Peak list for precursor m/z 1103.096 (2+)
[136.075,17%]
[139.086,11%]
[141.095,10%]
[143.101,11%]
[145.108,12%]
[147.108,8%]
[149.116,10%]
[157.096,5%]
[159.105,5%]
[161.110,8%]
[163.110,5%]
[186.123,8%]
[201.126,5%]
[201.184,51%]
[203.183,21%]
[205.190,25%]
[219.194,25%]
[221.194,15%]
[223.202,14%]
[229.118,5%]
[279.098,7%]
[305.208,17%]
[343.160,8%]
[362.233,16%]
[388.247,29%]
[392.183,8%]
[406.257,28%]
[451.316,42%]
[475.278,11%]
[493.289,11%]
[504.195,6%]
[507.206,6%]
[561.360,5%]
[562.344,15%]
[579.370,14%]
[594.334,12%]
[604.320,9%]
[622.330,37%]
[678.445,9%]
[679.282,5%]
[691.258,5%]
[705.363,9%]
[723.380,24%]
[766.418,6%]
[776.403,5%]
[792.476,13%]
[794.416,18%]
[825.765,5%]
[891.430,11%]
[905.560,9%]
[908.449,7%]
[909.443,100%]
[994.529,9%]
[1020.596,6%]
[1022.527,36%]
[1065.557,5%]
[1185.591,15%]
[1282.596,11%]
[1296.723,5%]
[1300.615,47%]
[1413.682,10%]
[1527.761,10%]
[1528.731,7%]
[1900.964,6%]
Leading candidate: (itraq8)-TSETADLYDLNVQK(itraq8) [secure]
Mods: an iTRAQ 8-plex tag on the N-terminus and an iTRAQ 8-plex tag on K14
Organism: Phaeodactylum tricornutum
Stretches of unproven order: none
Fragment annotation:
[136.075,17%] "Y immonium"
[139.086,11%] "?"
[141.095,10%] "?"
[143.101,11%] "?"
[145.108,12%] "?"
[147.108,8%] "?"
[149.116,10%] "?"
[157.096,5%] "?"
[159.105,5%] "?"
[161.110,8%] "?"
[163.110,5%] "?"
[186.123,8%] "?"
[201.126,5%] "?"
[201.184,51%] "?"
[203.183,21%] "?"
[205.190,25%] "?"
[219.194,25%] "?"
[221.194,15%] "?"
[223.202,14%] "?"
[229.118,5%] "int. DL"
[279.098,7%] "int. YD"
[305.208,17%] "?"
[343.160,8%] "int. DLN"
[362.233,16%] "?"
[388.247,29%] "?"
[392.183,8%] "int. DLY"
[406.257,28%] "b1"
[451.316,42%] "y1"
[475.278,11%] "b2-H2O"
[493.289,11%] "b2"
[504.195,6%] "?"
[507.206,6%] "int. DLYD"
[561.360,5%] "y2-H2O"
[562.344,15%] "y2-NH3"
[579.370,14%] "y2"
[594.334,12%] "a3"
[604.320,9%] "b3-H2O"
[622.330,37%] "b3"
[678.445,9%] "y3"
[679.282,5%] "?"
[691.258,5%] "?"
[705.363,9%] "b4-H2O"
[723.380,24%] "b4"
[766.418,6%] "a5"
[776.403,5%] "b5-H2O"
[792.476,13%] "y4"
[794.416,18%] "b5"
[825.765,5%] "?"
[891.430,11%] "b6-H2O"
[905.560,9%] "y5"
[908.449,7%] "?"
[909.443,100%] "b6"
[994.529,9%] "a7"
[1020.596,6%] "y6"
[1022.527,36%] "b7"
[1065.557,5%] "?"
[1185.591,15%] "b8"
[1282.596,11%] "b9-H2O"
[1296.723,5%] "y8"
[1300.615,47%] "b9"
[1413.682,10%] "b10"
[1527.761,10%] "b11"
[1528.731,7%] "?"
[1900.964,6%] "?"

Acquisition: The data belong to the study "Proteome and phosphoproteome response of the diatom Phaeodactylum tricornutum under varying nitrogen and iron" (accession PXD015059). The sample originates from Phaeodactylum tricornutum. The sample: material: cells. The proteins were cleaved with trypsin. Analysis was carried out on LTQ Orbitrap Velos.